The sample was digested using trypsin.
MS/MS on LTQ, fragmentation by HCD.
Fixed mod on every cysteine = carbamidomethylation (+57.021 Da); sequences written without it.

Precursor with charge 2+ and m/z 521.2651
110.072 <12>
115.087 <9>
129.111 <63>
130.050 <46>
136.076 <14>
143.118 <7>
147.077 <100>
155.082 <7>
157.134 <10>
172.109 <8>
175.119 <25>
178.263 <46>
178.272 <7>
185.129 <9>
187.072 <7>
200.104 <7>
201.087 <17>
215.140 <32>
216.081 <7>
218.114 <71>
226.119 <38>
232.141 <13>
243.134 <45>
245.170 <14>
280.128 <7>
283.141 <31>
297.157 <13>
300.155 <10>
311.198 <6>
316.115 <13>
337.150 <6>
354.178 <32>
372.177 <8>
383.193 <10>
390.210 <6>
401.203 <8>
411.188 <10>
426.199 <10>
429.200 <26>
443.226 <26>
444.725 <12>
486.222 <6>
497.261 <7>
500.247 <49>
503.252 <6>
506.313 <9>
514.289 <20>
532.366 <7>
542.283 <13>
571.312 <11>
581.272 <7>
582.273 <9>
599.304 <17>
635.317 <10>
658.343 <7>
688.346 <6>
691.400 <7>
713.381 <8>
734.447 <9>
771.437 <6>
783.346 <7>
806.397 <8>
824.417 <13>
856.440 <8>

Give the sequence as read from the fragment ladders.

Precursor m/z 521.2651 at 2+ works out to 1040.516 Da neutral mass.

Start at 19.018 (water plus a proton) and follow the y series from the C-terminus:
y1 147.077: +128.059 = Q
y2 218.114: +71.037 = A
y4 443.226: +225.112 = a gap (could be P + Q, in either order)
y5 500.247: +57.021 = G
Gap from the last y ion to MH+: 541.28 = an open gap

The b series is read from the N-terminus and starts from a proton (1.007):
b2 243.134: +242.127 = a gap (could be E + L/I, or K + N, in either order)
b3 372.177: +129.043 = E
b4 429.200: +57.023 = G
b5 542.283: +113.083 = L/I
b6 599.304: +57.021 = G
b8 824.417: +225.113 = a gap (could be P + Q, in either order)
Remainder from the last b ion to MH+ minus water: 199.10 = a gap (could be A + Q, in either order)

Together the steps give [242.127 Da]EGLG[225.113 Da]AQ, with each open stretch written as its mass. I and L are not distinguished.

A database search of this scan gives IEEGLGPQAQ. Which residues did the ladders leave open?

242.127 Da is IE, whose residues add up to 242.127.
225.113 Da is PQ, whose residues add up to 225.111.
Its calculated mass is 1040.514 Da, and the precursor gives 1040.516.

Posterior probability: 0.99
Matched peaks: 130.050 y1-NH3; 147.077 y1; 155.082 int GP; 187.072 int EG; 200.104 y2-H2O; 201.087 y2-NH3; 215.140 a2; 218.114 y2; 226.119 int PQ; 243.134 b2; 283.141 int GPQ; 297.157 int PQA; 300.155 int EGL; 316.115 int EEG; 354.178 int GPQA; 372.177 b3; 401.203 a4; 411.188 b4-H2O; 426.199 y4-NH3; 429.200 b4; 443.226 y4; 500.247 y5; 514.289 a5; 542.283 b5; 571.312 a6; 599.304 b6; 824.417 b8